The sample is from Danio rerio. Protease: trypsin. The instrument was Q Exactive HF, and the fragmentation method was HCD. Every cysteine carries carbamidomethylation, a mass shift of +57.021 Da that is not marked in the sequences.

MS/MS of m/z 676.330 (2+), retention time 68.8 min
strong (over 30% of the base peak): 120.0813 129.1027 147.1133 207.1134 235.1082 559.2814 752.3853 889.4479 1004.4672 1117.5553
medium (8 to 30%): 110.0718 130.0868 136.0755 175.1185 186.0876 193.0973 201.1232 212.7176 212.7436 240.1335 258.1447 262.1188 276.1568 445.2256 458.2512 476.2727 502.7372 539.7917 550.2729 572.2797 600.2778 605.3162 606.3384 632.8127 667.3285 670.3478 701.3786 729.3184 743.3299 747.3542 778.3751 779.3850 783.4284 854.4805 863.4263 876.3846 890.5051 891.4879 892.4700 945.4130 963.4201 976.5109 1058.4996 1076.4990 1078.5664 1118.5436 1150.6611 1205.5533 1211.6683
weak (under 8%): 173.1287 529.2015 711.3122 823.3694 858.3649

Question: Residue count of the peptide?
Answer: 11 amino acid residues.

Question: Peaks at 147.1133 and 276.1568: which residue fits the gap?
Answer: Gap of 129.0435 observed, consistent with residue mass 129.0426 for glutamate (E).

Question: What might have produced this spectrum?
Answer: SFLDHFESLEK, secure, 99%

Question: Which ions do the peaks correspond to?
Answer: 207.11 a2 | 129.10 y1-H2O | 235.11 b2 | 147.11 y1 | 120.08 imm F | 1004.47 y8 | 889.45 y7 | 559.28 y9 2+ | 1117.56 y9 | 752.39 y6 | 130.09 y1-NH3 | 445.23 y7 2+ | 258.14 y2-H2O | 110.07 imm H | 876.38 b7 | 276.16 y2 | 502.74 y8 2+ | 945.41 b8-H2O | 476.27 y4 | 605.32 y5 | 963.42 b8 | 1205.55 b10 | 1058.50 b9-H2O | 600.28 b5 | 747.35 b6 | 1076.50 b9 | 667.33 prec-H2O 2+ | 632.81 y10 2+ | 201.12 internal SL | 550.27 y9-H2O 2+ | 529.20 internal DHFE | 173.13 internal SL-CO